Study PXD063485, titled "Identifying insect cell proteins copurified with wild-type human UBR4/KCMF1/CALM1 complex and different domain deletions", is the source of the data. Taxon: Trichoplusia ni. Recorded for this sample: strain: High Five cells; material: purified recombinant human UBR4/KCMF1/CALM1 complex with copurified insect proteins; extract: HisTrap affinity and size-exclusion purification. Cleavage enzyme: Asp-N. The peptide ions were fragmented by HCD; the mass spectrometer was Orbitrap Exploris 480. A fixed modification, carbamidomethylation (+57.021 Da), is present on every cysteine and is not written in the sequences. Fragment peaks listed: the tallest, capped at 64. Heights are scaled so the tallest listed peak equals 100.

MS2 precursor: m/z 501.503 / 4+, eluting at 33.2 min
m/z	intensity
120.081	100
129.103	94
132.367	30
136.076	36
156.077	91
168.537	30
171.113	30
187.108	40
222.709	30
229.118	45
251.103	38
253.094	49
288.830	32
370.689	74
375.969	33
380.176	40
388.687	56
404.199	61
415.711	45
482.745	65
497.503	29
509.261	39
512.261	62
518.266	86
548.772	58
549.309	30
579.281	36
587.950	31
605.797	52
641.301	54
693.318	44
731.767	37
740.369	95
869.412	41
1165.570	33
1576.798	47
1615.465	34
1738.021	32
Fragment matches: y1+ 156.077 | int. VA 171.113 | int. VE 229.118 | b2+ 253.094 | y6++ 370.689 | b7-H2O++ 388.687 | b9++ 482.745 | y14+++ 509.261 | y4+ 512.261 | b10++ 518.266 | y5+ 641.301 | y6+ 740.369 | y7+ 869.412
Sequence: DHKPTNTVAAVEVENNKH
Estimated confidence: high, 99%
Mods: none; Bond coverage: 9 of 17; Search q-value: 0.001; Measured neutral mass: 2001.983 Da